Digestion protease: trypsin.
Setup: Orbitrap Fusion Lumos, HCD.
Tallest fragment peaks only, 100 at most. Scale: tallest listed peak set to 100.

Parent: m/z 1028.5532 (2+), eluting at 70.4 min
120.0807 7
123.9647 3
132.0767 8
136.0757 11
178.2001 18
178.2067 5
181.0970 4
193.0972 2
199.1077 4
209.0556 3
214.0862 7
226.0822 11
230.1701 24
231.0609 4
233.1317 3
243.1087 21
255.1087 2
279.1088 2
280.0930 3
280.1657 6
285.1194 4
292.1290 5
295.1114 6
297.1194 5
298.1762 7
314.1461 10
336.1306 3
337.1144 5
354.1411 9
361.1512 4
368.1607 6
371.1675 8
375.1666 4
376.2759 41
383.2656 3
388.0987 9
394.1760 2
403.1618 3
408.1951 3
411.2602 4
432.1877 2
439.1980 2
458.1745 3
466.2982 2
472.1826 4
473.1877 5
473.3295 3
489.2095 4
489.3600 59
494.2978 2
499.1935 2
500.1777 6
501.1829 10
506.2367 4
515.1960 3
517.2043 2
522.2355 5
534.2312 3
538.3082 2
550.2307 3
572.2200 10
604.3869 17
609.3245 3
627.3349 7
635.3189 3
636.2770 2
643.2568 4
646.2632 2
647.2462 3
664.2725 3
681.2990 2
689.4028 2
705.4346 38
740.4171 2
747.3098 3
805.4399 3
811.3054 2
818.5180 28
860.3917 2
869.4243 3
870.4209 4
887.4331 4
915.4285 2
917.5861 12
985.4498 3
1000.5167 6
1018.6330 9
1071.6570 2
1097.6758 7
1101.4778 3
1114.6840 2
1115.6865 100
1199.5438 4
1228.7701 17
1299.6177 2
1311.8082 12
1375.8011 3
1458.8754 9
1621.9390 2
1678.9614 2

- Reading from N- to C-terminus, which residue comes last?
  K, that is, lysine.

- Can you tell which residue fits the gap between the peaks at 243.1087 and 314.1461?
  Gap of 71.0374 observed, consistent with residue mass 71.0371 for alanine (A).

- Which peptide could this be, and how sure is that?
  NQAGYFM[Oxidation]LPTVITDIK[TMT6plex]
Est. probability: 0.99

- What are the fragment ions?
  1115.6865 = y8 | 489.3600 = y2 | 376.2759 = y1 | 705.4346 = y4 | 818.5180 = y5 | 230.1701 = intact tag | 243.1087 = b2 | 1228.7701 = y9 | 604.3869 = y3 | 917.5861 = y6 | 1311.8082 = y10-CH4SO | 136.0757 = imm Y | 226.0822 = b2-NH3 | 314.1461 = b3 | 354.1411 = b4-NH3 | 1458.8754 = y11-CH4SO | 1018.6330 = y7 | 371.1675 = b4 | 298.1762 = PTV internal | 1097.6758 = y8-H2O | 627.3349 = PTVITD internal | 120.0807 = imm F | 295.1114 = FM[Oxidation] internal | 280.1657 = PTV-H2O internal | 368.1607 = GYF internal | 297.1194 = b3-NH3 | 292.1290 = AGY internal | 199.1077 = PT internal | 181.0970 = PT-H2O internal | 411.2602 = LPTV internal | 506.2367 = a5 | 515.1960 = GYFM[Oxidation] internal | 534.2312 = b5 | 408.1951 = FM[Oxidation]L internal | 458.1745 = YFM[Oxidation] internal | 1375.8011 = y10 | 664.2725 = b6-NH3 | 517.2043 = b5-NH3 | 439.1980 = AGYF internal | 1621.9390 = y12-CH4SO | 681.2990 = b6 | 811.3054 = b7-NH3 | 1678.9614 = y13-CH4SO

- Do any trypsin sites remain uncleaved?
  None present.

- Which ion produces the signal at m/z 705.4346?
  The signal at m/z 705.4346 corresponds to y4, namely the last 4 residues (TDIK), charge 1+.

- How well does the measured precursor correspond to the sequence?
  Error in ppm: +0.2 (calculated m/z 1028.5530).

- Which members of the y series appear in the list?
  y1, y2, y3, y4, y5, y6, y7, y8, y9 and y10.